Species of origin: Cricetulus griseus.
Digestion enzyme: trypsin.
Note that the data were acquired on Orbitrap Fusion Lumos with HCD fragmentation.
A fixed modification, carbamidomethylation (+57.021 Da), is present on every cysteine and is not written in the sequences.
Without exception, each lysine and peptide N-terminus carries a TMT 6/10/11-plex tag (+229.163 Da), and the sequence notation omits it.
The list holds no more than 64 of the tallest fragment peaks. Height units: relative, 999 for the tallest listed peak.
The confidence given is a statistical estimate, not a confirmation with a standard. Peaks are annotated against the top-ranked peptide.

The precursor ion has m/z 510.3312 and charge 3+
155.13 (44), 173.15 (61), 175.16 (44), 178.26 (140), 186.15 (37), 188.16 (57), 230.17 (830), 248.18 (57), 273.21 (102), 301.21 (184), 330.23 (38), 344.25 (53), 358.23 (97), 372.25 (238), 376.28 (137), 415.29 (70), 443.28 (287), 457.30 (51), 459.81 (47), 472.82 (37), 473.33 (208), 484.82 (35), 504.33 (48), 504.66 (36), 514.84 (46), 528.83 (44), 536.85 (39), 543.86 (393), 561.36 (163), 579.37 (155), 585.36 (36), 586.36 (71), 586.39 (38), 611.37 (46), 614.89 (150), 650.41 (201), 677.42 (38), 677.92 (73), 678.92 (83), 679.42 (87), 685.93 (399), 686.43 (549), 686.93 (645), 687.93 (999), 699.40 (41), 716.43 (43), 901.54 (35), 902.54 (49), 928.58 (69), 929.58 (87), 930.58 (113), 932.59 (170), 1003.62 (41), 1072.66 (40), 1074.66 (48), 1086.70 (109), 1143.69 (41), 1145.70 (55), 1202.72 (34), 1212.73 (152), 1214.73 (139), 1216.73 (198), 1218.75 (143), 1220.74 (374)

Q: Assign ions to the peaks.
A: 376.28 = y1 +K; 504.33 = y2 +Q; 561.36 = y3 +G; 459.81 = y4++ +K; 1086.70 = y6 +PA; 543.86 = y6++; 579.37 = y7++ +A; 614.89 = y8++ +A; 301.21 = b1 +A; 372.25 = b2 +A; 443.28 = b3 +A; 611.37 = b5 +PA; 484.82 = b6++ +K; 273.21 = a1; 344.25 = a2; 415.29 = a3; 504.66 = prec-NH3+++; 230.17 = tag ion

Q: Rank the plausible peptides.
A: AAAPAKGQK - 0.99

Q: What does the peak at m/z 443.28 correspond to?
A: At m/z 443.28: b3, corresponding to the first 3 residues (AAA), charge 1+.